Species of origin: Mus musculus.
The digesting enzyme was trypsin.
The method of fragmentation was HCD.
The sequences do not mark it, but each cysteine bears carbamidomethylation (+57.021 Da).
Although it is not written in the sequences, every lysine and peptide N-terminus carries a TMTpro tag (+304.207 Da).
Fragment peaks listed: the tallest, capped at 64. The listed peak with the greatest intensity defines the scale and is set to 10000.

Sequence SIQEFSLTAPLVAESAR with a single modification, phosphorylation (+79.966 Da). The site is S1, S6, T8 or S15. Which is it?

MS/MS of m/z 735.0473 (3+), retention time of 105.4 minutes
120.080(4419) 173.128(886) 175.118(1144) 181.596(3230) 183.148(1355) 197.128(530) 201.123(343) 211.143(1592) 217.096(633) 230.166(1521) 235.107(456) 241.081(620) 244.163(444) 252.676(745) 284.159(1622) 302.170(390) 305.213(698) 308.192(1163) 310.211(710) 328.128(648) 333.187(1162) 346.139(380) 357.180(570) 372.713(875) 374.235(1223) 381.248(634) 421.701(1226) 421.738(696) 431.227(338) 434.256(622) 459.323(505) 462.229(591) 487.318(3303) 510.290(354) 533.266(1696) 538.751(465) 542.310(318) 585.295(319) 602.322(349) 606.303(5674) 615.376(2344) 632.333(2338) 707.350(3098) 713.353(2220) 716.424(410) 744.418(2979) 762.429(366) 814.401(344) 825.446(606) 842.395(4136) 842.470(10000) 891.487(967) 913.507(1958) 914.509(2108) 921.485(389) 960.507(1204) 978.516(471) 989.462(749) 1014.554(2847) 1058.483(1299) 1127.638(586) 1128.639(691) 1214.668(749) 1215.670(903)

The ion evidence from b3 at 713.353, b4 at 842.395 and b5 at 989.462 matches a modified S1 and not a modification on S6. Ion evidence (b3 at 713.353, b4 at 842.395 and y10 at 1014.554) fits S1, not T8. Localization to S1 is in line with b4 at 842.395, y8 at 842.470 and y10 at 1014.554; localization to S15 is not. S[Phospho]IQEFSLTAPLVAESAR, with S1 as the site.

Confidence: very strong, 99%
Peak identities:
* 175.118 = y1 +R
* 333.187 = y3 +SA
* 462.229 = y4 +E
* 533.266 = y5 +A
* 632.333 = y6 +V
* 842.470 = y8 +PL
* 421.738 = y8^2
* 913.507 = y9 +A
* 1014.554 = y10 +T
* 1127.638 = y11 +L
* 1214.668 = y12 +S
* 585.295 = b2 +S[Phospho]I
* 713.353 = b3 +Q
* 842.395 = b4 +E
* 989.462 = b5 +F
* 825.446 = y8-NH3
* 487.318 = b2-H3PO4
* 615.376 = b3-H3PO4
* 744.418 = b4-H3PO4
* 891.487 = b5-H3PO4
* 978.516 = b6-H3PO4
* 1058.483 = b6-H2O
* 814.401 = a4
* 173.128 = int(SL-CO)
* 183.148 = int(PL-CO)
* 201.123 = int(SL)
* 211.143 = int(PL)
* 217.096 = int(FS-H2O)
* 235.107 = int(FS)
* 284.159 = int(SLT-H2O)
* 302.170 = int(SLT)
* 310.211 = int(PLV)
* 381.248 = int(APLV)
* 510.290 = int(PLVAE)
* 120.080 = immonium F
* 305.213 = tag ion
* 914.509 = y9 iso1
* 1128.639 = y11 iso1
* 1215.670 = y12 iso1